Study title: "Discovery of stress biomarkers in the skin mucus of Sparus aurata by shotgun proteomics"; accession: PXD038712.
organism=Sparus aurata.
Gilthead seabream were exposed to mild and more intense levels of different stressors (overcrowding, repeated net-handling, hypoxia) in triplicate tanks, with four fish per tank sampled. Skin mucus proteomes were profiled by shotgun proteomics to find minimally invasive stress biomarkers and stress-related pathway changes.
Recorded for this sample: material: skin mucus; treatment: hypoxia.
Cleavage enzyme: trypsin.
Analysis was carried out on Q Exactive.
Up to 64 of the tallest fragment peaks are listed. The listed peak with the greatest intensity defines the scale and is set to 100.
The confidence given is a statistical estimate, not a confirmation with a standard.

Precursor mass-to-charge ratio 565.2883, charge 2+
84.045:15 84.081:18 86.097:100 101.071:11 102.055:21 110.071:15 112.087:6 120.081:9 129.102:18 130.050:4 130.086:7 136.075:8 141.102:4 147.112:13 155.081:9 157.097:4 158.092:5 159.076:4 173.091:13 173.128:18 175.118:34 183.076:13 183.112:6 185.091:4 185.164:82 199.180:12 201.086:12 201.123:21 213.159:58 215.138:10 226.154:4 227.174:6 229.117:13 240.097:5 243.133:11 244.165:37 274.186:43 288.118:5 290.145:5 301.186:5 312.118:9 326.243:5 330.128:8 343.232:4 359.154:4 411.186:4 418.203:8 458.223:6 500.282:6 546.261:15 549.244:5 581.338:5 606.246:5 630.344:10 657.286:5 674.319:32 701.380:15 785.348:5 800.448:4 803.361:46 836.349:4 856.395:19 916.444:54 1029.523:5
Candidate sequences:
* EAEVASAEVPK | almost certain, 99%
Modifications: none | Elemental formula: C48H80N12O19 | Calculated monoisotopic mass: 1128.5663 Da | Mass error: -3.7 ppm | Cleavages seen: 7 of 10 | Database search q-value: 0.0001 | From protein: ATPase family AAA domain containing 3A (ATAD3A, A0A671VQ31) | Measured neutral mass: 1128.562 Da
Peaks accounted for: {"y(2)": 244.165, "a(1)": 102.055, "y(1)-18": 129.102, "immonium K-17": 84.081, "immonium E-18": 84.045, "y(7)": 701.380, "y(1)": 147.112, "b(2)-18": 183.076, "a(2)": 173.091, "b(2)": 201.086, "y(6)": 630.344, "b(3)-18": 312.118, "b(3)": 330.128, "y(1)-17": 130.086, "y(2)-18": 226.154, "b(4)-18": 411.186, "y(8)": 800.448, "y(3)": 343.232}
Probable co-eluting peptide: VLLEQQQDR, 2+, precursor 564.80. Ions: y(1) 175.118, b(2) 213.159, y(2) 290.145, b(3) 326.243, y(3) 418.203, y(4) 546.261, y(5) 674.319, y(6) 803.361, y(7) 916.444, y(8) 1029.523